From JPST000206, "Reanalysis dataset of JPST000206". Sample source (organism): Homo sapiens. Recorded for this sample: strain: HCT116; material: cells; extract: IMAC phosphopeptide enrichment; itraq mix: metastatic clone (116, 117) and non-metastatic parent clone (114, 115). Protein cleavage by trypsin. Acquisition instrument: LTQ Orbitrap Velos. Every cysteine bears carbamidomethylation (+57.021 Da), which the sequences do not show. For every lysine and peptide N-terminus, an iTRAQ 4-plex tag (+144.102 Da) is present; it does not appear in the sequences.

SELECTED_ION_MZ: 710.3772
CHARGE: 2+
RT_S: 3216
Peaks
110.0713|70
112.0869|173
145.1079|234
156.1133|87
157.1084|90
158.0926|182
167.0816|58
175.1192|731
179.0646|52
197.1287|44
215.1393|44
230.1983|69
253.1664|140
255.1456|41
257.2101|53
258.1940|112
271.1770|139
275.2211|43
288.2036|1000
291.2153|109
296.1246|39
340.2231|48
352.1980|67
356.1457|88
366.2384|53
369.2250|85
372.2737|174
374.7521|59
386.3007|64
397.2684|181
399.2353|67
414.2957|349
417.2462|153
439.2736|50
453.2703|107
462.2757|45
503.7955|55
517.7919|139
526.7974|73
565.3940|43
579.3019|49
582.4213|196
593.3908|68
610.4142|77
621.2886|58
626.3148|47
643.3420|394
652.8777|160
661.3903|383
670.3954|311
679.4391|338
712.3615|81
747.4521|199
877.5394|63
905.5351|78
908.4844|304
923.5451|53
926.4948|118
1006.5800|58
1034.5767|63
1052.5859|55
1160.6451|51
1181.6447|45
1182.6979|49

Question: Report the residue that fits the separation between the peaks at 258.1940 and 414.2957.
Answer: Subtraction gives 156.1017, which matches the residue mass of arginine (R) (156.1011).

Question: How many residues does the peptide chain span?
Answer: Its length is 10 residues.

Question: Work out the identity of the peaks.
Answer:
| m/z | ion |
|---|---|
| 175.12 | y1 |
| 288.20 | y2 |
| 417.25 | y3 |
| 643.34 | y5 |
| 258.19 | b1 |
| 414.30 | b2 |
| 610.41 | b4 |
| 157.11 | y1-H2O |
| 158.09 | y1-NH3 |
| 271.18 | y2-NH3 |
| 399.24 | y3-H2O |
| 626.31 | y5-NH3 |
| 712.36 | y6-H3PO4 |
| 908.48 | y8-H3PO4 |
| 397.27 | b2-NH3 |
| 593.39 | b4-NH3 |
| 679.44 | b5-H3PO4 |
| 340.22 | b5-H3PO4^2+ |
| 905.54 | b7-H3PO4 |
| 453.27 | b7-H3PO4^2+ |
| 1034.58 | b8-H3PO4 |
| 517.79 | b8-H3PO4^2+ |
| 230.20 | a1 |
| 386.30 | a2 |
| 582.42 | a4 |
| 661.39 | parent-H3PO4^2+ |
| 197.13 | internal PV |
| 356.15 | internal PEE |
| 112.09 | imm(R-NH3) |
| 145.11 | intact tag |

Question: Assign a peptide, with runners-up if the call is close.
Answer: LRPVS[Phospho]PEEIR, 0.99

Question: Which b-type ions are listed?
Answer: b1, b2 and b4.